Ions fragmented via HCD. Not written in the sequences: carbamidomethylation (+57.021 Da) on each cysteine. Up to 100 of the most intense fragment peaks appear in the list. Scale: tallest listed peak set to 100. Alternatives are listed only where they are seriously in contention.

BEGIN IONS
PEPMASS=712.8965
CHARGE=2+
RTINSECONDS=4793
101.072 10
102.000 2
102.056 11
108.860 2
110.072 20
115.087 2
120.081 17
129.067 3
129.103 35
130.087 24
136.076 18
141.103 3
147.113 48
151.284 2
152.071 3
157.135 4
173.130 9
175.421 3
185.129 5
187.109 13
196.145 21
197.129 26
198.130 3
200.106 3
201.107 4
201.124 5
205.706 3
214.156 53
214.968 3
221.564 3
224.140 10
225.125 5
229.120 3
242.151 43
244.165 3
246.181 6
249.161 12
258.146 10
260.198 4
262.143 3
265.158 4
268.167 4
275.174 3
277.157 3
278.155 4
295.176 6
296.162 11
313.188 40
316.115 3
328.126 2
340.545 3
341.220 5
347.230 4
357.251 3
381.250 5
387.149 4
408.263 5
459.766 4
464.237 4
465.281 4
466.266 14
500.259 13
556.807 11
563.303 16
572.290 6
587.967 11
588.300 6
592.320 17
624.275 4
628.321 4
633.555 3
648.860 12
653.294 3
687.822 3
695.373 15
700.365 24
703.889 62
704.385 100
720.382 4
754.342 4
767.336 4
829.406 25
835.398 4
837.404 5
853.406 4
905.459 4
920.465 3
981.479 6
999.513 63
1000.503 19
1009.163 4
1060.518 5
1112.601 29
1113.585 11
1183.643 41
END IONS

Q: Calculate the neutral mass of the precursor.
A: With 1.00728 as the proton mass, (m/z − 1.00728) × 2 = 1423.778 Da.

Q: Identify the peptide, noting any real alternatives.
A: QLALGLEHSETVK [very high]

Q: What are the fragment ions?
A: 704.385 precursor-NH3²⁺ | 999.513 y9 | 703.889 precursor-H2O²⁺ | 214.156 a2 | 147.113 y1 | 242.151 b2 | 1183.643 y11 | 313.188 b3 | 129.103 y1-H2O | 1112.601 y10 | 829.406 y7 | 130.087 y1-NH3 | 700.365 y6 | 110.072 imm H | 592.320 y11²⁺ | 563.303 y5 | 466.266 b5-NH3 | 500.259 y9²⁺ | 648.860 y12²⁺ | 296.162 b3-NH3 | 102.056 imm E | 556.807 y10²⁺ | 101.072 a1 | 224.140 b2-H2O | 173.130 internal-TV-CO | 295.176 b3-H2O | 246.181 y2 | 185.129 internal-LA | 201.124 internal-TV | 408.263 b4-H2O | 225.125 b2-NH3 | 465.281 b5-H2O | 157.135 internal-LA-CO | 347.230 y3

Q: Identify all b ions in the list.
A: b2 and b3.

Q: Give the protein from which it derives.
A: Thioredoxin domain-containing protein 5 (TXNDC5, Q8NBS9), residues 229 to 241.

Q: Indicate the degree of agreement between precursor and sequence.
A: The calculated m/z equals 712.8908; accordingly, the error equals +8.0 ppm.

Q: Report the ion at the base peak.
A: Ion: precursor-NH3²⁺. m/z: 704.385. Corresponds to the whole peptide after loss of ammonia.